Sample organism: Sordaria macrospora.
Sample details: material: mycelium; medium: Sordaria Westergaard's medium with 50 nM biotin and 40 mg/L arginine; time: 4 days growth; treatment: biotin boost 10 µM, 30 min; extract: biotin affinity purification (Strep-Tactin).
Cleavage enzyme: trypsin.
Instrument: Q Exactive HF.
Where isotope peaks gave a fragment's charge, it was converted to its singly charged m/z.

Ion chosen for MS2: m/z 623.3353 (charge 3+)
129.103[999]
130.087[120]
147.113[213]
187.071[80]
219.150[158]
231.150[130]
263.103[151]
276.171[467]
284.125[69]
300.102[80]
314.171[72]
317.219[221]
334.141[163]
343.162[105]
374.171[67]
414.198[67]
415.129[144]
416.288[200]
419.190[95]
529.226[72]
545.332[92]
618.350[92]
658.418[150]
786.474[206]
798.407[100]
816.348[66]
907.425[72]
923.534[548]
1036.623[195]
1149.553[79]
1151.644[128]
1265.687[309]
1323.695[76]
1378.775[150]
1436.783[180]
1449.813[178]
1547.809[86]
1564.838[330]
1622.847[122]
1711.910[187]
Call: [+57.0215]-VFDALNDIHQLEVGIK
ID confidence: medium
Next best: VFD[+57.0215]ALNDIHQLEVGIK (very low)
Localization is not certain.
Source protein: Pyruvate carboxylase (SMACR_05967, A0A8S8ZUM7) | Taxon: Sordaria macrospora | Observed mass: 1866.984 Da
Matched peaks (top candidate): a_1 at 129.103, y_1-NH3 at 130.087, y_1 at 147.113, internal DA at 187.071, internal FD at 263.103, a_2 at 276.171, y_3 at 317.219, internal FDA at 334.141, internal LND at 343.162, internal DALN at 414.198, y_4 at 416.288, b_3 at 419.190, y_5 at 545.332, y_6 at 658.418, y_7 at 786.474, y_8 at 923.534, y_9 at 1036.623, y_10 at 1151.644, y_11 at 1265.687, y_12 at 1378.775, y_13 at 1449.813, y_14-NH3 at 1547.809, y_14 at 1564.838, y_15 at 1711.910